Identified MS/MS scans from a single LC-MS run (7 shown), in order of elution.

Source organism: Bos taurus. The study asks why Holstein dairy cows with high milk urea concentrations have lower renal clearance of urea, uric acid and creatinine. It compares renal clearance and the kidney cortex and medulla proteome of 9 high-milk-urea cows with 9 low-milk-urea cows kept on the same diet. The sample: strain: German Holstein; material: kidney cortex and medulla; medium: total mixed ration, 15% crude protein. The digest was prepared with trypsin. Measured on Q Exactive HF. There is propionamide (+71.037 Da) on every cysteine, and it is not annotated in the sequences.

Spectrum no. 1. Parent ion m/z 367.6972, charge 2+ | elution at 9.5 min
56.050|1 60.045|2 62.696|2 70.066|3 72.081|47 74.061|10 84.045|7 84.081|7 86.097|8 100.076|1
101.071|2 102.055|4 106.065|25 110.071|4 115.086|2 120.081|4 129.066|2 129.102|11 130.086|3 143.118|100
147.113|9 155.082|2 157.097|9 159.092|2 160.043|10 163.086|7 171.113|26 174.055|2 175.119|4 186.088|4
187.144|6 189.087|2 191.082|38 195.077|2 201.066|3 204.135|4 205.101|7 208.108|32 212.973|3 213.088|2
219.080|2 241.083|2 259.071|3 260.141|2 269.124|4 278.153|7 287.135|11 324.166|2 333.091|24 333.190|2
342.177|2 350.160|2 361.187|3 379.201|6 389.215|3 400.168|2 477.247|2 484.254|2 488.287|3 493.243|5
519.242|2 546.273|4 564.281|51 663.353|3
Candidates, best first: {"AVANTMK": "confident, 99%"}
Modified residues: none
Bonds covered: 6 of 6
Fragment ions:
imm. V: 72.081
imm. T: 74.061
imm. K-NH3: 84.081
y1-H2O: 129.102
y1-NH3: 130.086
a2: 143.118
y1: 147.113
b2: 171.113
int. AN: 186.088
y2-H2O: 260.141
int. ANT-H2O: 269.124
y2: 278.153
int. ANT: 287.135
y3-H2O: 361.187
y3: 379.201
y4: 493.243
y5-H2O: 546.273
y5: 564.281
y6: 663.353

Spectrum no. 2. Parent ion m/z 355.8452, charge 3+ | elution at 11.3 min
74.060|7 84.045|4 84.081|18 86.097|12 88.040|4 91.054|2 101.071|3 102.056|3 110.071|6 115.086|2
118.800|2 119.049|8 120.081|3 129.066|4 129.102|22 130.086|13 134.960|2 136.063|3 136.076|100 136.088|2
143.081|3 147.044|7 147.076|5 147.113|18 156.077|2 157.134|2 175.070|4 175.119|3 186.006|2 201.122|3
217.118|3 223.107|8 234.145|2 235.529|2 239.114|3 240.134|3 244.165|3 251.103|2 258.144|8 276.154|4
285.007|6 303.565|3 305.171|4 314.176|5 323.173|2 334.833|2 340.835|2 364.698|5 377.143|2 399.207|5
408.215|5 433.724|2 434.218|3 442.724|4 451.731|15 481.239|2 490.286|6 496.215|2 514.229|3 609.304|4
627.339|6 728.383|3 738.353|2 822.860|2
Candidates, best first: {"YSSTHTIEK": "confident, 99%"}
Modified residues: none
Bonds covered: 7 of 8
Fragment ions:
y1(2+): 74.060
imm. E-H2O: 84.045
imm. K-NH3: 84.081
imm. L/I: 86.097
imm. E: 102.056
imm. H: 110.071
y1-H2O: 129.102
y1-NH3: 130.086
imm. Y: 136.076
int. SS-CO: 147.076
y1: 147.113
int. SS: 175.070
a2: 223.107
int. TH: 239.114
b2: 251.103
y2-H2O: 258.144
y2: 276.154
y5-H2O(2+): 305.171
y5(2+): 314.176
y6(2+): 364.698
y7-H2O(2+): 399.207
y7(2+): 408.215
y8-H2O(2+): 442.724
y8(2+): 451.731
int. HTIE: 481.239
y4: 490.286
y5: 627.339
y6: 728.383

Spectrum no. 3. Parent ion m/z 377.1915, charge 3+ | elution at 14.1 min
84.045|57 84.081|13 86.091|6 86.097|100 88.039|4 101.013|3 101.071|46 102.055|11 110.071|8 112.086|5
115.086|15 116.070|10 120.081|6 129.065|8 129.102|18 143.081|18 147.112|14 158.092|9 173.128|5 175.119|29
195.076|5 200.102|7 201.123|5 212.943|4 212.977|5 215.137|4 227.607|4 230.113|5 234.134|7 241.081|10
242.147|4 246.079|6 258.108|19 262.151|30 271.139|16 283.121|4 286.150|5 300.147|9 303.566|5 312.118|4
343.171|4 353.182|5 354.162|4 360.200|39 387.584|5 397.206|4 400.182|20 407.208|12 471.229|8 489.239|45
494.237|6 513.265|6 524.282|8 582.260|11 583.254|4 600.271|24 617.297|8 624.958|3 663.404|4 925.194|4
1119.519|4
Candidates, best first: {"AAQELQEGQR": "confident, 99%"}
Modified residues: none
Bonds covered: 7 of 9
Fragment ions:
imm. E-H2O: 84.045
imm. L/I: 86.097
imm. Q: 101.071
imm. E: 102.055
imm. R-NH3: 112.086
a2: 115.086
b2: 143.081
y1-NH3: 158.092
y1: 175.119
int. AQ: 200.102
int. QE-CO: 230.113
int. LQ: 242.147
int. QE: 258.108
b3: 271.139
y2-NH3: 286.150
y5-H2O(2+): 300.147
y3-NH3: 343.171
y3: 360.200
b4: 400.182
y4-H2O: 471.229
y4: 489.239
b5: 513.265
y5-NH3: 600.271
y5: 617.297

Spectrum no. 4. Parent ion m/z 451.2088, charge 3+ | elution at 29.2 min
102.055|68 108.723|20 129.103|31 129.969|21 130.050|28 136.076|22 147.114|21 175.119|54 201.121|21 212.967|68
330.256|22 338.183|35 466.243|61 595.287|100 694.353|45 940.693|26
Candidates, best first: {"EEAQAEVEQYR": "confident, 99%"}
Modified residues: none
Bonds covered: 5 of 10
Fragment ions:
a1: 102.055
imm. Y: 136.076
y1: 175.119
y2: 338.183
y3: 466.243
y4: 595.287
y5: 694.353

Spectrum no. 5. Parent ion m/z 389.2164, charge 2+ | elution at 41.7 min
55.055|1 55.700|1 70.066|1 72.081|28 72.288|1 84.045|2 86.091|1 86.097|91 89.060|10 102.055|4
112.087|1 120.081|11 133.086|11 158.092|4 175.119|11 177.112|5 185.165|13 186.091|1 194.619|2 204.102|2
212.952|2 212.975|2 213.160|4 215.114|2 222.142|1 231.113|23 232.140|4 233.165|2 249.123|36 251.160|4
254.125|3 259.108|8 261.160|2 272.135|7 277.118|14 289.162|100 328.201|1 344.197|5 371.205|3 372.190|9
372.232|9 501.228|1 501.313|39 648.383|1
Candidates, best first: {"EFLVGGR": "confident, 99%"}
Modified residues: none
Bonds covered: 6 of 6
Fragment ions:
imm. V: 72.081
imm. E-H2O: 84.045
imm. L/I: 86.097
a1: 102.055
imm. R-NH3: 112.087
imm. F: 120.081
y1-NH3: 158.092
y1: 175.119
int. LV-CO: 185.165
y4(2+): 194.619
int. LV: 213.160
y2-NH3: 215.114
y2: 232.140
int. FL-CO: 233.165
a2: 249.123
y5(2+): 251.160
b2-H2O: 259.108
int. FL: 261.160
y3-NH3: 272.135
b2: 277.118
y3: 289.162
y4-NH3: 371.205
b3-H2O: 372.190
y5: 501.313
y6: 648.383

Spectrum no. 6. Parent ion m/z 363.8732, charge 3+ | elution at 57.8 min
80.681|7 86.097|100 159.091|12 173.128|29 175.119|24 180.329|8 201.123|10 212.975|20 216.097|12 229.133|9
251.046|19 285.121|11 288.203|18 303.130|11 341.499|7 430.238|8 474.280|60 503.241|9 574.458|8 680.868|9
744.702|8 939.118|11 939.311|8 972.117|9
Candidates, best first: {"SITNSIWIR": "confident, 99%"}
Modified residues: none
Bonds covered: 5 of 8
Fragment ions:
imm. L/I: 86.097
imm. W: 159.091
a2: 173.128
y1: 175.119
b2: 201.123
int. TN: 216.097
y3-NH3(2+): 229.133
y2: 288.203
int. TNS: 303.130
y3: 474.280
b5: 503.241

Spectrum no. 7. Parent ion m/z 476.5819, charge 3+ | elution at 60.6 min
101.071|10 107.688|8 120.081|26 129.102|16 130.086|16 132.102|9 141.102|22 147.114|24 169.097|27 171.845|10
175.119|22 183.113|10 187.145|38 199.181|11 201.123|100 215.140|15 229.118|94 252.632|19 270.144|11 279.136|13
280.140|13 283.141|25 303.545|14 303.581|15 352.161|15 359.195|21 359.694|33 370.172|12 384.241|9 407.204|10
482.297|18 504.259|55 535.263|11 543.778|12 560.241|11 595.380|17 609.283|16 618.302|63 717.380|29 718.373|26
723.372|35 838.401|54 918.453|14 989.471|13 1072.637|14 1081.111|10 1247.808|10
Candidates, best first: {"DLLPANSVNPMTR": "confident, 99%"}
Modified residues: none
Bonds covered: 9 of 12
Fragment ions:
int. PA-CO: 141.102
int. PA: 169.097
y1: 175.119
a2: 201.123
b2: 229.118
y4(2+): 252.632
int. PAN: 283.141
y6(2+): 359.195
int. PANS: 370.172
y3: 407.204
y4: 504.259
y10-NH3(2+): 535.263
y10(2+): 543.778
y5: 618.302
y6: 717.380
y8: 918.453
y9: 989.471